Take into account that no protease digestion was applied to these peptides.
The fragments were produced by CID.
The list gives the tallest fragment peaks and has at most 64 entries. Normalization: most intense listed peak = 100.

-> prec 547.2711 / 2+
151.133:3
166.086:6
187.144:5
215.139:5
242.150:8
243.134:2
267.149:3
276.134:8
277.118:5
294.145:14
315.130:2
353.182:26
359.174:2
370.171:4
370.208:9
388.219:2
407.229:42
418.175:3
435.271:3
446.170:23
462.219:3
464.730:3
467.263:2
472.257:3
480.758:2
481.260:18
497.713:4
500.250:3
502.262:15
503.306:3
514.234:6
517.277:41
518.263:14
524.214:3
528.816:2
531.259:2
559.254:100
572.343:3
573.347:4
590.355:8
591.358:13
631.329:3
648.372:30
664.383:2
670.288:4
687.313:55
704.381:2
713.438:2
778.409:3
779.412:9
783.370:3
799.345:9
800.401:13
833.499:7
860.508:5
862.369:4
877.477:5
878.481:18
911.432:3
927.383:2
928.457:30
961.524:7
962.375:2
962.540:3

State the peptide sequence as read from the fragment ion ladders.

The 2+ precursor ion, m/z 547.2711, has neutral mass 1092.528 Da.

y series, reading in from the C-terminus, initial value water plus a proton (19.018):
y1 166.086: +147.068 = F
y2 294.145: +128.059 = Q
y3 407.229: +113.084 = L/I
y5 648.372: +241.143 = possibly L/I + Q (order not shown)
y6 779.412: +131.040 = M
The last y ion falls 314.12 short of MH+, which corresponds to possibly Q + W (order not shown)

b ions: N-terminus first, starting mass one proton (1.007):
b(n) 315.130: +314.123 = possibly Q + W (order not shown)
b(n) 446.170: +131.040 = M
b(n) 559.254: +113.084 = L/I
b(n) 687.313: +128.059 = Q
b(n) 800.401: +113.088 = L/I
b(n) 928.457: +128.056 = Q
Beyond the last b ion, up to the whole peptide (MH+, less water): 147.07 = F

Reading, N- to C-terminus: [314.123 Da]MLQLQF (unresolved stretches are given as masses). L = Leu or Ile.

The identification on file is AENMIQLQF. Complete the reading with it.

AEN weighs 314.123, for the gap of 314.123.
Whole peptide: calculated 1092.527 Da, measured 1092.528.

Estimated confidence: 99%
Peak labels: 166.086 [y1] | 242.150 [internal IQ] | 276.134 [y2-18] | 277.118 [y2-17] | 294.145 [y2] | 315.130 [b3] | 359.174 [internal NMI] | 370.208 [internal QLQ] | 407.229 [y3] | 418.175 [a4] | 446.170 [b4] | 517.277 [y4-18] | 518.263 [y4-17] | 531.259 [a5] | 559.254 [b5] | 648.372 [y5] | 670.288 [b6-17] | 687.313 [b6] | 779.412 [y6] | 783.370 [b7-17] | 800.401 [b7] | 911.432 [b8-17] | 928.457 [b8]